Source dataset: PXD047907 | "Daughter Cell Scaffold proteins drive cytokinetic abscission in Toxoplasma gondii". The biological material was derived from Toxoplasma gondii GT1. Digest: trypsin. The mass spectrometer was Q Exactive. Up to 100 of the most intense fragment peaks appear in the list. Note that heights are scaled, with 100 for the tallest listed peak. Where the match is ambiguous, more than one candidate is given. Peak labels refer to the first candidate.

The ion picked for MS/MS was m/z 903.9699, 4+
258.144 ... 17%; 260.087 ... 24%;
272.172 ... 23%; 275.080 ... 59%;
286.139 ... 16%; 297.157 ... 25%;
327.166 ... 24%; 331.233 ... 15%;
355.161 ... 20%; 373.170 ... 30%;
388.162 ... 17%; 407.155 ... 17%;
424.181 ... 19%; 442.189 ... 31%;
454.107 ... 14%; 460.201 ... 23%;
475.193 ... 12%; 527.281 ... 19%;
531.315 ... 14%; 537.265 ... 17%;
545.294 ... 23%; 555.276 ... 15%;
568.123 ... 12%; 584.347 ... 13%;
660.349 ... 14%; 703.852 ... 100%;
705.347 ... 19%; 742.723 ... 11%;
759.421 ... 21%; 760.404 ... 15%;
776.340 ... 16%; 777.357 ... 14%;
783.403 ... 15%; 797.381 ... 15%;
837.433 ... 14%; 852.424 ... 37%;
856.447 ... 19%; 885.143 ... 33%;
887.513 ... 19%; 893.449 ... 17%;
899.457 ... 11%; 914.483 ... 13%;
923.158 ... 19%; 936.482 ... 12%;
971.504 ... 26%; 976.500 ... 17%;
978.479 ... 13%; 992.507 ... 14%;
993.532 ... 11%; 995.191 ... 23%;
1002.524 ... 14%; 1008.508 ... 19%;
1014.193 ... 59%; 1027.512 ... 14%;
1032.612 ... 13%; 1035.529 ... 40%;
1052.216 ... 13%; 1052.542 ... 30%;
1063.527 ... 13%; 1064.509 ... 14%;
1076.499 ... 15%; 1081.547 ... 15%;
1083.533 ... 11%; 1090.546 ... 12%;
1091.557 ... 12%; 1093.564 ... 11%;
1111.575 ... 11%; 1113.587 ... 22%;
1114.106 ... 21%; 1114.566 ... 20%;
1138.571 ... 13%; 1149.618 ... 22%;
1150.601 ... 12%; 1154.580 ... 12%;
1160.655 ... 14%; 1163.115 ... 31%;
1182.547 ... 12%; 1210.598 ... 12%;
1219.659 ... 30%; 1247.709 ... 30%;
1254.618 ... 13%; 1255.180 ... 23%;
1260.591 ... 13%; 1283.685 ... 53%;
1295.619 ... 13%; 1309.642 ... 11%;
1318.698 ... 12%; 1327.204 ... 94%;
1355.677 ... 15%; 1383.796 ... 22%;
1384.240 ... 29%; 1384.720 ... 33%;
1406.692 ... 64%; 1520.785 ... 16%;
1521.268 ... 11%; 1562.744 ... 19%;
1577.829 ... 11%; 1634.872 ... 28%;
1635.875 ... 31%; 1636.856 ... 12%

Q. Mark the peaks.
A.
258.144 b3
260.087 internal-GDS
275.080 internal-GGC(cam)
286.139 internal-LGD
331.233 y3
355.161 b4-H2O
373.170 b4
388.162 internal-IGGC(cam)
442.189 b5-H2O
460.201 b5
531.315 y5
555.276 b6-H2O
660.349 y6
703.852 y12++
742.723 y20+++
759.421 y7
885.143 y25+++
887.513 y8
899.457 parent-H2O++++
978.479 y18-NH3++
995.191 y28+++
1002.524 b21-NH3++
1014.193 y29+++
1035.529 y19++
1113.587 y20++
1149.618 y10
1163.115 y21++
1219.659 y22++
1255.180 y23++
1283.685 y24++
1309.642 y11
1318.698 y25-NH3++
1327.204 y25++
1406.692 y12
1520.785 y29++

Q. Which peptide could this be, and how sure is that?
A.
#1 SLGDSIGGC(cam)ISGAIVRPPLGLGEPC(cam)FDKVEAELAK - 99%

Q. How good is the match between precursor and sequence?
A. Expected m/z 903.9655; deviation +4.9 ppm.

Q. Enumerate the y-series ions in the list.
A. y3, y5, y6, y7, y8, y10, y11, y12, y19, y20, y21, y22, y23, y24, y25, y28 and y29.